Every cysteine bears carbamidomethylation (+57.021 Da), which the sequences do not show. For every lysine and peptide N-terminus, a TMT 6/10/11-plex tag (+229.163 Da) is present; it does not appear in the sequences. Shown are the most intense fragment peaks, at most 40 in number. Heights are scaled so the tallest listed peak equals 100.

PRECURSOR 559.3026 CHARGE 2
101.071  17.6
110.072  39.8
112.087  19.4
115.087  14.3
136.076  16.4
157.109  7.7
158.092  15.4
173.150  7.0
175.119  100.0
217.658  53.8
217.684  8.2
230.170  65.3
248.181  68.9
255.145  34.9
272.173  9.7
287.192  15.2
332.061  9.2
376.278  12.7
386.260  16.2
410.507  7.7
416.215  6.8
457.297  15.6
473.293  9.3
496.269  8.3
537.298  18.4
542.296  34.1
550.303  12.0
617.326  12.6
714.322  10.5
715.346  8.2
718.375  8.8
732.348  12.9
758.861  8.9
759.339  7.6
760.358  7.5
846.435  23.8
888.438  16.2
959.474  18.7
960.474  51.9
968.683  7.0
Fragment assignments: Imm-Q = 101.071 | Imm-R-NH3 = 112.087 | y1-H2O = 157.109 | y1-NH3 = 158.092 | y1 = 175.119 | tag ion = 230.170 | y2-NH3 = 255.145 | y2 = 272.173 | b1 = 287.192 | b2 = 386.260 | y7++ = 416.215 | b3 = 457.297 | p-H2O++ = 550.303 | b4 = 617.326 | b5 = 718.375 | y6 = 732.348 | b6 = 846.435
Suggested sequence: GVACTQPR
How sure: 99%
Chemical formula: C43[13C]4H81N14[15N]O14S | Theoretical neutral mass: 1116.5913 Da | Precursor error: -0.6 ppm | Matched intensity: 47% | Backbone bonds with an ion: 7 of 7 | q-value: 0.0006

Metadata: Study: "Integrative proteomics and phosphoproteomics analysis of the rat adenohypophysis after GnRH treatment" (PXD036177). Sample from Rattus norvegicus. Sample conditions: material: adenohypophysis; multiplexed conditions: negative control and GnRH (gonadorelin) treated. Proteins were proteolysed with trypsin. Mass spectrometer Q Exactive HF, fragmentation HCD.